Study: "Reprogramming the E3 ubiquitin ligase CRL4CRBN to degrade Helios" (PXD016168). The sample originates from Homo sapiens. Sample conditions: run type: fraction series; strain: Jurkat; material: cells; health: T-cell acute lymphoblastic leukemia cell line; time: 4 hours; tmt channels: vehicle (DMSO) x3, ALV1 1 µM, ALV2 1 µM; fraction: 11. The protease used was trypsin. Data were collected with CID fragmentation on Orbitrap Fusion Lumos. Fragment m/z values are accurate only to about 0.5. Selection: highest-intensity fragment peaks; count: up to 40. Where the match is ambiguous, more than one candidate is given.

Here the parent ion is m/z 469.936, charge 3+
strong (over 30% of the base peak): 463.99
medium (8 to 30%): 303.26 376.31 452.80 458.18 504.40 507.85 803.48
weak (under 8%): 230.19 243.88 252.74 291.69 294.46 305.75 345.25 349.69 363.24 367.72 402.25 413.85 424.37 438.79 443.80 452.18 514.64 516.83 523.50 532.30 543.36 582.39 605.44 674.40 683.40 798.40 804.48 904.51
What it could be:
1. [TMT6plex]-IAEMETQK[TMT6plex] | 90%
Elemental formula: C55[13C]8H108N12[15N]2O19S; Matched intensity: 77%; Neutral mass: 1406.786 Da; Residues whose order the peaks leave open: I1-E3
What each peak is: y1 376.31, y2 504.40, y2^2+ 252.74, y3 605.44, y3^2+ 303.26, b3 543.36, b4 674.40, b5 803.48, b5^2+ 402.25, b6 904.51, b6^2+ 452.80, b7^2+ 516.83, b6-H2O^2+ 443.80, b7-H2O^2+ 507.85, prec-H2O^3+ 463.99, b5 iso1 804.48